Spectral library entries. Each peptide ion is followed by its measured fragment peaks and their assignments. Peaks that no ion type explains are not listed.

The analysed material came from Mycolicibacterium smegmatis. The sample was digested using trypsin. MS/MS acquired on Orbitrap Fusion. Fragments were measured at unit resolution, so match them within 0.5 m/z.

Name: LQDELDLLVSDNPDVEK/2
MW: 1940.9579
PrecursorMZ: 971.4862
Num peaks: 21
147.19 8 y1
225.15 23 b2-NH3
242.17 36 b2
357.24 24 b3
486.31 12 b4
587.33 45 y5
701.38 20 y6
714.31 18 b6
816.43 10 y7
886.43 11 y8-NH3
903.48 100 y8
904.44 30 y8 13C
962.79 21 parent-H2O^2+
984.39 7 y9-H2O
1002.52 44 y9
1039.63 53 b9
1040.60 22 b9 13C
1115.55 28 y10
1116.52 14 y10 13C
1228.60 13 y11
1343.68 8 y12
Match probability: 95%

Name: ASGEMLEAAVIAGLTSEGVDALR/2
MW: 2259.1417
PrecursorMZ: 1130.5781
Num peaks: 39
159.09 12 b2
175.16 31 y1
317.23 10 a4
327.23 16 b4-H2O
345.14 16 b4
359.27 54 y3
458.20 18 b5-H2O
474.22 14 y4
476.26 13 b5
571.26 12 b6-H2O
589.29 12 b6
630.46 29 y6
631.45 9 y6 13C
700.29 13 b7-H2O
718.32 15 b7
759.35 10 y7
771.35 19 b8-H2O
789.39 28 b8
842.42 11 b9-H2O
846.47 19 y8
847.40 9 y8 13C
860.42 29 b9
861.43 8 b9 13C
947.52 29 y9
948.45 9 y9 13C
959.48 10 b10
960.39 6 b10 13C
1060.56 12 y10
1061.64 8 y10 13C
1117.68 100 y11
1118.67 25 y11 13C
1170.59 7 y12-H2O
1188.65 96 y12
1189.70 24 y12 13C
1301.74 82 y13
1302.74 42 y13 13C
1400.83 33 y14
1401.77 11 y14 13C
1471.79 10 y15
Match probability: 99%

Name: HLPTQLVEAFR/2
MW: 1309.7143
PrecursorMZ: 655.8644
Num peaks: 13
157.12 15 y1-H2O
175.04 42 y1
223.14 87 a2
251.19 50 b2
393.19 10 y3
577.12 16 b5
587.34 8 y10^2+
963.67 9 y8
1043.52 7 y9-NH3
1060.64 100 y9
1061.61 39 y9 13C
1173.55 8 y10
1174.64 7 y10 13C
Match probability: 99%

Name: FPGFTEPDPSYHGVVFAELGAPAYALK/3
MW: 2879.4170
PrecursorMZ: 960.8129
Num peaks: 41
129.13 26 y1-H2O
136.14 40 imm(Y)
147.10 28 y1
217.16 36 a2
245.16 20 b2
260.19 23 y2
274.18 22 a3
302.25 56 b3
331.25 24 y3
332.20 34 y6^2+
421.28 51 a4
449.21 14 b4
494.39 24 y4
532.32 38 b5-H2O
533.35 16 b5-H2O 13C
661.34 17 b6-H2O
662.44 100 y6
663.45 41 y6 13C
679.26 40 b6
688.50 32 b12^2+
717.08 83 b13^2+
733.55 19 y7
766.59 42 b14^2+
790.52 50 y8
791.48 25 y8 13C
815.85 18 b15^2+
822.11 12 y16^2+
891.38 35 b8
892.53 24 b8 13C
903.61 20 y9 or y17^2+
925.00 16 b17^2+
989.78 25 b18^2+
995.90 41 y19^2+
1032.60 22 y10
1033.62 12 y10 13C
1103.65 25 y11
1238.54 13 b11
1250.80 23 y12
1251.75 20 y12 13C
1349.78 27 y13
1350.77 11 y13 13C
Match probability: 99%

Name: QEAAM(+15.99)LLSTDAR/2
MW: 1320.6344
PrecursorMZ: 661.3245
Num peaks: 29
157.08 6 y1-H2O
175.18 31 y1
229.17 13 y2-NH3
230.05 27 a2
240.12 19 b2-H2O
246.11 100 y2
258.15 25 b2
311.10 19 b3-H2O
312.17 36 b3-NH3
329.17 8 b3
382.19 14 b4-H2O
383.30 40 b4-NH3
462.06 21 y4 or y8^2+
529.30 12 b5-H2O
530.08 36 b5-NH3
531.09 9 b5-NH3 13C
549.35 44 y5
643.41 11 b6-NH3
652.26 12 parent-H2O^2+
755.33 9 b7-H2O
775.45 66 y7
776.51 13 y7 13C
922.36 13 y8
993.55 7 y9
1058.52 8 b10-H2O
1064.67 13 y10
1065.58 4 y10 13C
1129.60 5 b11-H2O
1147.54 5 b11
Match probability: 99%